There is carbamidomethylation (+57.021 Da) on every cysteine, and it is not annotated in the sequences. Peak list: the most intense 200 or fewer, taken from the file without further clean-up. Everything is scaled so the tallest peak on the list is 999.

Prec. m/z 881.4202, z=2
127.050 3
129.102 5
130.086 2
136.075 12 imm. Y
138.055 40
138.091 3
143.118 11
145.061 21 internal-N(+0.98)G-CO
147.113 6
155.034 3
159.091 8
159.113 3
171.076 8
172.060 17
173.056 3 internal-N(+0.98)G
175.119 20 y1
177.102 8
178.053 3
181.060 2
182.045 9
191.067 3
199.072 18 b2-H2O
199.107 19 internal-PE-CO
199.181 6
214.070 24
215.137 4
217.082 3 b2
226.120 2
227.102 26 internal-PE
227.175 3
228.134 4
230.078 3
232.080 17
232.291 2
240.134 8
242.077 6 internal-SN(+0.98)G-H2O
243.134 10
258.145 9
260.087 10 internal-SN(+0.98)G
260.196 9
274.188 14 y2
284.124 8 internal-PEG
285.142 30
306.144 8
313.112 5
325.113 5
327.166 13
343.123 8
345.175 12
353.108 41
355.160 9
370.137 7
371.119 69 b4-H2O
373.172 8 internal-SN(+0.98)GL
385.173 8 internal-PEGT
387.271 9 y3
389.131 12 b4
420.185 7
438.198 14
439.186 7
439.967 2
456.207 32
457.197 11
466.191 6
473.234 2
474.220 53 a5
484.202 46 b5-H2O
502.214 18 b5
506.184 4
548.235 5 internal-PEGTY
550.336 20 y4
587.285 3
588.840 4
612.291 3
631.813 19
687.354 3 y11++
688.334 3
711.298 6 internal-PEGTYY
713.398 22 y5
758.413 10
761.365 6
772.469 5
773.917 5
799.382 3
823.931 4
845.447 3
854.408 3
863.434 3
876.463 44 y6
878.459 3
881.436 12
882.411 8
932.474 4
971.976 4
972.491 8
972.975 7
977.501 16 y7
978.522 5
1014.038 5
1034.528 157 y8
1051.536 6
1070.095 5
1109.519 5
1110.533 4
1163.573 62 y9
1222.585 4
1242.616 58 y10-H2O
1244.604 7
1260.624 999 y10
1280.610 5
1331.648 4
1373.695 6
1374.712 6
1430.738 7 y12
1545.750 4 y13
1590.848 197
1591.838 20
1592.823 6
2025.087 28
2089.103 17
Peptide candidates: {"ESN(+0.98)GLPEGTYYYIVR": "95%"}
PTMs: deamidation on N3
Molecular formula: C80H116N18O27
Intensity explained: 66%
Bond coverage: 13 of 14
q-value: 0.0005
Protein match: Conserved repeat domain protein (Fjoh_3952, A5FCV7)

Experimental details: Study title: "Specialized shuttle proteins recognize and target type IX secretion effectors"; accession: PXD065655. Biological source: Flavobacterium johnsoniae. Experimental condition: strain: CJ1827 (streptomycin-resistant derivative of ATCC 17061); material: cell lysate; medium: Casitone Yeast Extract (CYE); extract: anti-GFP co-immunoprecipitation after DSSO cross-linking. The enzyme used for digestion was trypsin. Recorded on Q Exactive Plus. Multiply charged fragments may be listed at their singly charged m/z, since the data were charge-deconvoluted.